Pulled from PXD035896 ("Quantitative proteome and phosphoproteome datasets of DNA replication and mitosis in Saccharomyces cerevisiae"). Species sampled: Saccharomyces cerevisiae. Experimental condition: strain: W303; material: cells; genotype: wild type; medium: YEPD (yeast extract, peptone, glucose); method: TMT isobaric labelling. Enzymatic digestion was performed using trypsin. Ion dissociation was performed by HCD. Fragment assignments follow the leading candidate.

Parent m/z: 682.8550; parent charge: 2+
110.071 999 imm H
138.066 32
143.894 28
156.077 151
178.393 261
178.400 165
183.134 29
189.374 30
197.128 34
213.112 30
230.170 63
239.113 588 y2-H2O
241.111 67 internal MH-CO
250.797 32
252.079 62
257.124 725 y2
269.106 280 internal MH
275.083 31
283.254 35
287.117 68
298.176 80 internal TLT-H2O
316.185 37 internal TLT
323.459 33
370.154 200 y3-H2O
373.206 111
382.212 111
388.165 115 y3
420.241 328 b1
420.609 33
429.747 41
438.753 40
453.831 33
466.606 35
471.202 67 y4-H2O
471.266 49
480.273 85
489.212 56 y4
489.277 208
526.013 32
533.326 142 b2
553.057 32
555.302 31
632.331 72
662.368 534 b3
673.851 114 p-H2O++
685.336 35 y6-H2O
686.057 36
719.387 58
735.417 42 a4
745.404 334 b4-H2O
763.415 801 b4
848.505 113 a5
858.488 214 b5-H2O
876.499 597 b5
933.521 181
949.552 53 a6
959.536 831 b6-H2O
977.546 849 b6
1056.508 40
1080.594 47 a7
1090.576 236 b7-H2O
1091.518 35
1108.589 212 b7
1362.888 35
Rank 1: [TMTpro]-DLETLTMHT [confident, 99%]
PTMs: a TMTpro tag on the N-terminus; Monoisotopic mass: 1363.6978 Da; Share of listed intensity explained: 78%; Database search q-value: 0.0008; Protein match: Large ribosomal subunit protein eL32 (RPL32, P38061); Residues: 81-89; Neutral mass: 1363.695 Da; Termini: one end was not made by the enzyme